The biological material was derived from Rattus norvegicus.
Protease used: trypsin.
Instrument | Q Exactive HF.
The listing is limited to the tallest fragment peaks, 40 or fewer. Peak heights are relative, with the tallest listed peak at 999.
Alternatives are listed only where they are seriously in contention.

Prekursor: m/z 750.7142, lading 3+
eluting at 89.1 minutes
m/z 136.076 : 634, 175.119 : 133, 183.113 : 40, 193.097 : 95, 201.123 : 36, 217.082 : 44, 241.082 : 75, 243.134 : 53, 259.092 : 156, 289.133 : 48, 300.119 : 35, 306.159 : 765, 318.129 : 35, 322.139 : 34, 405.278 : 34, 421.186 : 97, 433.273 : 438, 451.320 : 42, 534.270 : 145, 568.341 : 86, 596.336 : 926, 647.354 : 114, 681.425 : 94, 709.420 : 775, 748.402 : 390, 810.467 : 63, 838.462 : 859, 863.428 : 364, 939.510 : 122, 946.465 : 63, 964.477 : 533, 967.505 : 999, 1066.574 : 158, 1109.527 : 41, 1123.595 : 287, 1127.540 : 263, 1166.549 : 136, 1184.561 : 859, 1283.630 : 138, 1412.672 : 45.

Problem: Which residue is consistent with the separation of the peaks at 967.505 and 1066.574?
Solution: The step is 99.069; valine (V) has residue mass 99.068 and matches it.

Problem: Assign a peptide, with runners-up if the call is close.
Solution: [TMTpro]-QYLEEVGYTDTILDMR (confidence 0.99)

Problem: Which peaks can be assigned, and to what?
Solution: 136.076 is Imm-Y, 175.119 is y1, 217.082 is int. TD, 241.082 is int. EE-H2O, 243.134 is int. LE, 259.092 is int. EE, 289.133 is y2-NH3, 300.119 is int. TDT-H2O, 306.159 is y2, 318.129 is int. TDT, 322.139 is int. GYT, 405.278 is a1, 421.186 is y3, 433.273 is b1, 534.270 is y4, 568.341 is a2, 596.336 is b2, 647.354 is y5, 681.425 is a3, 709.420 is b3, 748.402 is y6, 810.467 is a4, 838.462 is b4, 863.428 is y7, 939.510 is a5, 946.465 is y8-H2O, 964.477 is y8, 967.505 is b5, 1066.574 is b6, 1109.527 is y9-H2O, 1123.595 is b7, 1127.540 is y9, 1166.549 is y10-H2O, 1184.561 is y10, 1283.630 is y11, 1412.672 is y12

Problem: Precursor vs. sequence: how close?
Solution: Calculated m/z 750.7143 implies an error of -0.1 ppm.

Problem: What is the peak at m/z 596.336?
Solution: That peak, m/z 596.336, is b2: the first 2 residues (QY), charge 1+.